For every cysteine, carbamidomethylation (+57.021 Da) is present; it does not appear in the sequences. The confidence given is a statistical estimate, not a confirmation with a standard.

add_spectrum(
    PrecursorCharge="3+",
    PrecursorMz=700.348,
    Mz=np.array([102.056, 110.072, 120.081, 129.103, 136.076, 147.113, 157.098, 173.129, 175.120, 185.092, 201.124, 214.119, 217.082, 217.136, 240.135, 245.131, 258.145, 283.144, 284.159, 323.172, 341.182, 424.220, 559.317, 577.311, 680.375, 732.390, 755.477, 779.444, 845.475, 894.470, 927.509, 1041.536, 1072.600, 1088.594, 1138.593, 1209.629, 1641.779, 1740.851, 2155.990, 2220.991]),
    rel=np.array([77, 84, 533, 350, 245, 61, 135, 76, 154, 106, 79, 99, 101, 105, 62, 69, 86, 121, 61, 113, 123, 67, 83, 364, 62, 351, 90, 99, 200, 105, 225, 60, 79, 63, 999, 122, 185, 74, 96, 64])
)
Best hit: GVTTVTDESAPFDVETFKR - 99%
PTMs: none | Molecular formula: C92H143N23O33 | Calculated mass: 2098.0219 Da | Bonds covered: 11 of 18 | From protein: EF-hand domain-containing protein (Tb07.26A24.220, Q57XA3) | Location: 72-90 | Protein's organism: Trypanosoma brucei | Precursor neutral mass: 2098.022 Da
Annotated peaks:
ion	m/z
immonium E	102.056
immonium F	120.081
a2	129.103
b2	157.098
int VT-CO	173.129
y1	175.120
int VT	201.124
int TD	217.082
int PF-CO	217.136
b3-H2O	240.135
int PF	245.131
b3	258.145
b4-H2O	341.182
y5	680.375
y6	779.444
y7	894.470
y8	1041.536
y9	1138.593
y10	1209.629
y14	1641.779
y15	1740.851

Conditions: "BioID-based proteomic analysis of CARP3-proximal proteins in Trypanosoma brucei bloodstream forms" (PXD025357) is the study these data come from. Derived from Trypanosoma brucei. Protease: trypsin. Mass spectrometer: Q Exactive. Fragment m/z values are singly charged equivalents where a charge could be assigned, and as recorded otherwise.